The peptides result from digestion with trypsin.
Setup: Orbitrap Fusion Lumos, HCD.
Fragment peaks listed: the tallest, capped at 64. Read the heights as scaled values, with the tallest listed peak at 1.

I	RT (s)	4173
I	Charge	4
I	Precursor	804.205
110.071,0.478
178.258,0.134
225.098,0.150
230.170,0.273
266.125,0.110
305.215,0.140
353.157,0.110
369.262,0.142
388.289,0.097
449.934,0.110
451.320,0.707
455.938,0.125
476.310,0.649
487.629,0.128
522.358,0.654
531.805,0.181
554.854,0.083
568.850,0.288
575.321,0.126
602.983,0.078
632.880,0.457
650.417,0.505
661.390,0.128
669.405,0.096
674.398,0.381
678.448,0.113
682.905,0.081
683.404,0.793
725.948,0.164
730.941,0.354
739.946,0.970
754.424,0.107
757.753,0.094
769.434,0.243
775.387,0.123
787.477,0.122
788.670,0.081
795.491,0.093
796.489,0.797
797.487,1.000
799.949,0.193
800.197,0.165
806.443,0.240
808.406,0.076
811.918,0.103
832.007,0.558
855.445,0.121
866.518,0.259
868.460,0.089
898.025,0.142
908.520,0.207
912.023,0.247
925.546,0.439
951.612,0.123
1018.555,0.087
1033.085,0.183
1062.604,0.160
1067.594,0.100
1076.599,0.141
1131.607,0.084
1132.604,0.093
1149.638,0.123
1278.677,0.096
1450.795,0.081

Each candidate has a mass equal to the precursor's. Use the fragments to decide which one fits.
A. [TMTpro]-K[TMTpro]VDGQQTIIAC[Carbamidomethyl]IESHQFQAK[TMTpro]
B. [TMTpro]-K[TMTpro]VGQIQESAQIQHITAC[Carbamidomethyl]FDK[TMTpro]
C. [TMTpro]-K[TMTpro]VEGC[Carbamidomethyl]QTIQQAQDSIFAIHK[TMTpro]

Option: A; peptide: [TMTpro]-K[TMTpro]VDGQQTIIAC[Carbamidomethyl]IESHQFQAK[TMTpro]. Per candidate, the matched b and y ions number 25 for A, 4 for B and 2 for C.

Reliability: 0.99
Ion assignments: 451.320 (y1 +K[TMTpro]); 522.358 (y2 +A); 650.417 (y3 +Q); 797.487 (y4 +F); 925.546 (y5 +Q); 1062.604 (y6 +H); 531.805 (y6++); 1149.638 (y7 +S); 575.321 (y7++); 1278.677 (y8 +E); 811.918 (y11++ +AC[Carbamidomethyl]I); 868.460 (y12++ +I); 369.262 (b1++ +[TMTpro]-K[TMTpro]); 951.612 (b3 +VD); 476.310 (b3++); 568.850 (b5++ +GQ); 632.880 (b6++ +Q); 683.404 (b7++ +T); 739.946 (b8++ +I); 796.489 (b9++ +I); 832.007 (b10++ +A); 912.023 (b11++ +C[Carbamidomethyl]); 1033.085 (b13++ +IE); 1076.599 (b14++ +S); 806.443 (b16+++ +HQ); 908.520 (y5-NH3); 1132.604 (y7-NH3); 674.398 (b7-H2O++); 730.941 (b8-H2O++); 787.477 (b9-H2O++); 1067.594 (b14-H2O++); 799.949 (parent-NH3++++); 225.098 (internal SH); 266.125 (internal HQ); 353.157 (internal SHQ); 110.071 (imm H); 305.215 (tag ion); 800.197 (parent-NH3++++ 13C)